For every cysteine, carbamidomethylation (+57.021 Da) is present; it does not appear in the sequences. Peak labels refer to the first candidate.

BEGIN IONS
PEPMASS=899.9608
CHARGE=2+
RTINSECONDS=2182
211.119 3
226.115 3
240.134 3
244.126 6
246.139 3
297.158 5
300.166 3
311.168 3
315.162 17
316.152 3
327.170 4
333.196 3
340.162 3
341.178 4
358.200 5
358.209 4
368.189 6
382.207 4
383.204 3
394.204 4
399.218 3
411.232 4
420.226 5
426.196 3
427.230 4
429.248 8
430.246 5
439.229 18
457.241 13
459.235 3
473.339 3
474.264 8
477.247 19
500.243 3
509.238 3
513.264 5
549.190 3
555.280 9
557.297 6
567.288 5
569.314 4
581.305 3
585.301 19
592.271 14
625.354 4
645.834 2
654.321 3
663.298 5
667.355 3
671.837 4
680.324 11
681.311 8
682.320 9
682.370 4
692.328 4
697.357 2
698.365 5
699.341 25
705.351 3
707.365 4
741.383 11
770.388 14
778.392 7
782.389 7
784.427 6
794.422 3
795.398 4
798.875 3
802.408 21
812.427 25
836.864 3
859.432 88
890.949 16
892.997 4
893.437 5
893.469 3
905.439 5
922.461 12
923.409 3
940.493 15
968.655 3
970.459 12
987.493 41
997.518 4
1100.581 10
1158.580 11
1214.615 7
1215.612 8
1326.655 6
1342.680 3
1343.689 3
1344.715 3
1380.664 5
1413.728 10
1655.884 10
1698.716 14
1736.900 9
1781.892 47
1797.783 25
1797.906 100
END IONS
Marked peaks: y8 859.432, y9 987.493, b8 699.341, b9 812.427, y7 802.408, y4 477.247, b7 585.301, b6-H2O 439.229, b4 315.162, precursor-H2O(2+) 890.949, b10 940.493, y5 592.271, b6 457.241, y9-NH3 970.459, b10-H2O 922.461, y10 1100.581, y13 1413.728, b8-NH3 682.320, a6 429.248, y11 iso1 1215.612, y15(2+) 778.392, y11 1214.615, a9 784.427, b5-H2O 368.189, b3 244.126, b7-H2O 567.288, y3 420.226, y13-H2O(2+) 698.365, b4-H2O 297.158, b11 997.518, y12(2+) 671.837, b9-NH3 795.398, y13(2+) 707.365, internal AQNL 427.230, b3-H2O 226.115, y12 iso1 1343.689, y12 1342.680, y2 333.196, b9-H2O 794.422, y4-H2O 459.235, y6 705.351
First choice: GSVAAAQNLQGPLDGSWK
Match probability: 99%
Monoisotopic mass: 1797.9010 Da
Share of listed intensity explained: 53%
Backbone bonds with an ion: 14 of 17
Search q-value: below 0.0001
Protein match: Uncharacterized protein (CCNA_03773, A0A0H3CFW6)
Location: 191-208
Order taken from the database: G1-V3, W17-K18

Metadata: Sampled organism(s): Caulobacter vibrioides NA1000. Conditions of this sample: strain: NA1000; material: whole cells. Peptides were produced with trypsin as the protease. Acquired on timsTOF Pro.